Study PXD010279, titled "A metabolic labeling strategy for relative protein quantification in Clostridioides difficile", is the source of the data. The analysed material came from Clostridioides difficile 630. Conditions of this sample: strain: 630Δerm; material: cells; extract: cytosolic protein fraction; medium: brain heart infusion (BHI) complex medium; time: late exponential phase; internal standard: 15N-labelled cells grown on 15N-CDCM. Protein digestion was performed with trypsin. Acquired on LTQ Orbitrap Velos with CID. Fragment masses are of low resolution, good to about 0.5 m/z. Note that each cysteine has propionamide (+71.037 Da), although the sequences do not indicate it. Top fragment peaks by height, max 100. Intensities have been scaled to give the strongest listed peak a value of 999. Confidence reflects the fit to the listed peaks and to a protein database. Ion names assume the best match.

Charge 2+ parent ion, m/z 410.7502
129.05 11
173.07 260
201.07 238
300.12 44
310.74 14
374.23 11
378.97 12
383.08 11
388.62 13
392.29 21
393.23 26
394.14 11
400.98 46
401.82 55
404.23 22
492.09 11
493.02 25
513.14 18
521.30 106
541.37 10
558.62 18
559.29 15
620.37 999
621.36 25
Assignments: 374.23 (y3+), 521.30 (y4+), 620.37 (y5+), 201.07 (b2+), 300.12 (b3+), 173.07 (a2+), 401.82 (prec-H2O++), 621.36 (y5+ 13C)
Leading candidate: TVVFQVK
Chance of being right: 0.95
Elemental formula: C39H65N9O10
Mass error: +0.5 ppm
Intensity explained: 86%
Cleavages seen: 3 of 6
Protein: Glycine--tRNA ligase beta subunit (glyS, Q182B8)
Protein positions: 348-354
Species: Clostridioides difficile
Measured neutral mass: 819.486 Da